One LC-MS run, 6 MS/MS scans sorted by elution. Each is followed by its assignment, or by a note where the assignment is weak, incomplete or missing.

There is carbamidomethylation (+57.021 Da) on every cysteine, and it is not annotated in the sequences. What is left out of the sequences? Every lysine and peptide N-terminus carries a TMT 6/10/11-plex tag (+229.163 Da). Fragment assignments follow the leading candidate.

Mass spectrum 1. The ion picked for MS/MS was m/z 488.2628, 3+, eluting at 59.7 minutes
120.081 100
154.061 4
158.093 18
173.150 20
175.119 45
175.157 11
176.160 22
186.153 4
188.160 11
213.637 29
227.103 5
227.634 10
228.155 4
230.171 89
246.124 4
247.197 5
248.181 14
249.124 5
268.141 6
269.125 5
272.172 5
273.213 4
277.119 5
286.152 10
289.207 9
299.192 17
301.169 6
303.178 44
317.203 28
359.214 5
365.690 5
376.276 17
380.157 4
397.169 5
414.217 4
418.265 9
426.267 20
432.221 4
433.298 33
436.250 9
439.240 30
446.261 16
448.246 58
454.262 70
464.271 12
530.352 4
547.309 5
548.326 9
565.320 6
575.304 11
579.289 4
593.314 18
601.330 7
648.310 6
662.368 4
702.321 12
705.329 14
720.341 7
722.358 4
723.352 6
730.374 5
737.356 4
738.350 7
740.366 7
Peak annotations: y1 at 376.276; y2 at 433.298; y3 at 548.326; y4 at 662.368; b1 at 317.203; b2 at 454.262; b2^2 at 227.634; b3 at 601.330; b3^2 at 301.169; b4 at 730.374; b4^2 at 365.690; b2-H2O at 436.250; a1 at 289.207; a2 at 426.267; F immonium at 120.081; intact tag at 230.171
Possible identities:
#1 SHFEANN[Deamidated]GK (prob. 0.98)

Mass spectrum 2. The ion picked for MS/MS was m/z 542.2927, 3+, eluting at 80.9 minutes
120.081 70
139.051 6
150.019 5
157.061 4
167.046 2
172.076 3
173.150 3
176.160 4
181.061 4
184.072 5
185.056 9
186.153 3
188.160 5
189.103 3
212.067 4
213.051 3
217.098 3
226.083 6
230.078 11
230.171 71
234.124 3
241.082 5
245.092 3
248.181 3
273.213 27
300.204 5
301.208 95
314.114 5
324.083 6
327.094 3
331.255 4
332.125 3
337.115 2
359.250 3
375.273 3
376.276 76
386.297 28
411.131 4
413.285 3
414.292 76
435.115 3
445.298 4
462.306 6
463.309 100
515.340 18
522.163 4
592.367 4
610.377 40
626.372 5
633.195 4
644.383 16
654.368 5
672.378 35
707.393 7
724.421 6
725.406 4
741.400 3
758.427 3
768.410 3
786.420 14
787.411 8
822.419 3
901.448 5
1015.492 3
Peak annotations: y1 at 376.276; y2 at 463.309; y3 at 610.377; y4 at 724.421; b1 at 301.208; b2 at 414.292; b4 at 672.378; b5 at 786.420; b6 at 901.448; b7 at 1015.492; y1-NH3 at 359.250; y2-H2O at 445.298; y3-H2O at 592.367; y4-NH3 at 707.393; y5-NH3 at 822.419; b4-H2O at 654.368; b5-H2O at 768.410; a1 at 273.213; a2 at 386.297; a3 at 515.340; a4 at 644.383; a5 at 758.427; int(NN[Deamidated]) at 230.078; F immonium at 120.081; intact tag at 230.171
Possible identities:
#1 AIEENN[Deamidated]NFSK (prob. 0.70)
#2 ALEENN[Deamidated]NFSK (prob. 0.20)
#3 AIEENNN[Deamidated]FSK (prob. 0.05)

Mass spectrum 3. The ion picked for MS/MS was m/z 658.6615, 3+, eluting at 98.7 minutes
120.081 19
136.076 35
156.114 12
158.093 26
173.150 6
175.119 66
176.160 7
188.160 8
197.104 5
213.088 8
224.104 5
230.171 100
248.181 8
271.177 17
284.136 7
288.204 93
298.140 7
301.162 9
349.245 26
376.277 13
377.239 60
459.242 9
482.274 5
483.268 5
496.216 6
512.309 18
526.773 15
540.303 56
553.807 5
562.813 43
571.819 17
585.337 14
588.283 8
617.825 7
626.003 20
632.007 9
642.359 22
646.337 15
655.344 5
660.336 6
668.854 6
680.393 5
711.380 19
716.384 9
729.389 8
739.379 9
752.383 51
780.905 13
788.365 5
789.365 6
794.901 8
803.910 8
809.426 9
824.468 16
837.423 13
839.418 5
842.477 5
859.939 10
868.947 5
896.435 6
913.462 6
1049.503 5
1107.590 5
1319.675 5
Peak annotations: y1 at 175.119; y2 at 288.204; y5 at 585.337; y6 at 642.359; y7 at 729.389; y8 at 842.477; b1 at 377.239; b2 at 540.303; b4 at 752.383; y1-NH3 at 158.093; y2-NH3 at 271.177; y7-H2O at 711.380; y8-H2O at 824.468; y11-H3PO4^2 at 562.813; y13-H3PO4^2 at 668.854; b9-H3PO4^2 at 617.825; b10-H3PO4^2 at 646.337; b13-H3PO4^2 at 794.901; a1 at 349.245; a2 at 512.309; precursor-H3PO4^3 at 626.003; int(PN[Deamidated]) at 213.088; int(PAE) at 298.140; F immonium at 120.081; Y immonium at 136.076; intact tag at 230.171
Possible identities:
#1 FYPN[Deamidated]S[Phospho]GRLSGPAELR (prob. 0.90)

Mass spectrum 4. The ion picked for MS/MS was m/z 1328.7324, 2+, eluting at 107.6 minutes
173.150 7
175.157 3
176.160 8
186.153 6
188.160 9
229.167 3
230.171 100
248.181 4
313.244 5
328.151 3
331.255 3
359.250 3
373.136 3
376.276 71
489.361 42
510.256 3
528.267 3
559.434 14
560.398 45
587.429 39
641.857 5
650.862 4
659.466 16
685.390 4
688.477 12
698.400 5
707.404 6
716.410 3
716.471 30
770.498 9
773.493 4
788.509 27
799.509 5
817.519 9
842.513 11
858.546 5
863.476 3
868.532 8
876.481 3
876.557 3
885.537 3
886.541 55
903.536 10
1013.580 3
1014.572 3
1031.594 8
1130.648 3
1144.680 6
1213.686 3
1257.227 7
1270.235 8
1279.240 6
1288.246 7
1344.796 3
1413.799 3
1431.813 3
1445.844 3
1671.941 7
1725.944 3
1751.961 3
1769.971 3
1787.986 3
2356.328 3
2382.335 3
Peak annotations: y1 at 376.276; y2 at 489.361; y3 at 560.398; y4 at 659.466; y5 at 788.509; y6 at 903.536; y7 at 1031.594; y8 at 1144.680; y10 at 1344.796; y11 at 1445.844; y13 at 1671.941; b1 at 587.429; b2 at 716.471; b3 at 817.519; y1-NH3 at 359.250; y5-H2O at 770.498; y7-H2O at 1013.580; y7-NH3 at 1014.572; b3-H2O at 799.509; b4-H3PO4 at 886.541; b7-H3PO4 at 1213.686; b8-H3PO4^2 at 650.862; b9-H3PO4 at 1413.799; b9-H3PO4^2 at 707.404; b12-H3PO4 at 1769.971; a1 at 559.434; a2 at 688.477; precursor-H3PO4^2 at 1279.240; int(PET) at 328.151; int(QDE) at 373.136; int(PETSL) at 528.267; intact tag at 230.171
Possible identities:
#1 KETS[Phospho]PETSLIQDEVALK selected as M+1 (prob. 0.98)

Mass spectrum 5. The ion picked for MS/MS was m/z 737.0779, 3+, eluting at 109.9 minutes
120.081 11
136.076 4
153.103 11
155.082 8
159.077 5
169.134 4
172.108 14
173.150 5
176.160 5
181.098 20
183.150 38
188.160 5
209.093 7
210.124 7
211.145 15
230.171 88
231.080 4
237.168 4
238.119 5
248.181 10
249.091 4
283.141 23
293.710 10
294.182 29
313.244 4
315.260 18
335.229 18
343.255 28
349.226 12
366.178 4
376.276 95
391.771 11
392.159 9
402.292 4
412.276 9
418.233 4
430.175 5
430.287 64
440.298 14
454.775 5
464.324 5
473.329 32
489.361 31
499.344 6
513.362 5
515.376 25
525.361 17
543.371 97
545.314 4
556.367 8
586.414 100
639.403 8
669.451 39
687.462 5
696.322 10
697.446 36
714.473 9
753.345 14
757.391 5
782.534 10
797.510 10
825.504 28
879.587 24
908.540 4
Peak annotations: y1 at 376.276; y2 at 489.361; y3 at 586.414; y3^2 at 293.710; b1 at 343.255; b2 at 430.287; b3 at 543.371; b5 at 697.446; b6 at 825.504; y4-H3PO4 at 669.451; y4-H3PO4^2 at 335.229; y5-H3PO4 at 782.534; y5-H3PO4^2 at 391.771; y6-H3PO4 at 879.587; y6-H3PO4^2 at 440.298; b2-H2O at 412.276; b3-H2O at 525.361; b7-CH4SO at 908.540; a1 at 315.260; a2 at 402.292; a3 at 515.376; a6 at 797.510; int(PG) at 155.082; int(TG) at 159.077; int(LP-CO) at 183.150; int(LP) at 211.145; int(M[Oxidation]T-H2O) at 231.080; int(M[Oxidation]T) at 249.091; int(PGQ) at 283.141; int(PIT[Phospho]) at 392.159; int(PGQM[Oxidation]) at 430.175; intact tag at 230.171
Possible identities:
#1 ISLPGQM[Oxidation]TGTPIT[Phospho]PLK selected as M+1 (prob. 0.98)

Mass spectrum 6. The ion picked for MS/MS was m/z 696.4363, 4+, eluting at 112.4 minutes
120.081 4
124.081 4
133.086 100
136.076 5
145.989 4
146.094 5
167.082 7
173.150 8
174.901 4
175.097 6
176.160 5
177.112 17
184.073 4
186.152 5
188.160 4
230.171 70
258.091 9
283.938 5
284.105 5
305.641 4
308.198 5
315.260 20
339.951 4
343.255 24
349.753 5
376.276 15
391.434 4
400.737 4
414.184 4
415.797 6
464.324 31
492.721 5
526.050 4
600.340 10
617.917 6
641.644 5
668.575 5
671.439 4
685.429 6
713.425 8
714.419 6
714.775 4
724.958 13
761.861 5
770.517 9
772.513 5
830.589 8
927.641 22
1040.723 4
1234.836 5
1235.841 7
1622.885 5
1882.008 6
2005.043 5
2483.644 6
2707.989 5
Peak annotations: y1 at 376.276; y3 at 830.589; y3^2 at 415.797; y4 at 927.641; y4^2 at 464.324; y5 at 1040.723; y7 at 1234.836; y7^2 at 617.917; b1 at 343.255; b3 at 600.340; b4 at 713.425; b9-H3PO4^2 at 724.958; a1 at 315.260; a4 at 685.429; precursor-H3PO4^4 at 671.439; int(PPL) at 308.198; intact tag at 230.171; y7 isotope at 1235.841
Possible identities:
#1 LPCLPVKLS[Phospho]PPLPPKK selected as M+2 (prob. 0.99)

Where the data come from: Derived from Mus musculus. The study asks which phosphorylation sites in mouse cortical neurons depend on the kinase SLK. Cultured neurons were transduced with control or shRNA against Slk lentivirus (5 replicates each), TMT10plex-labelled, combined, phospho-enriched and fractionated, so each run holds all conditions mixed. The protein sample was treated with trypsin for digestion. The spectra come from Q Exactive, and fragmentation was by HCD.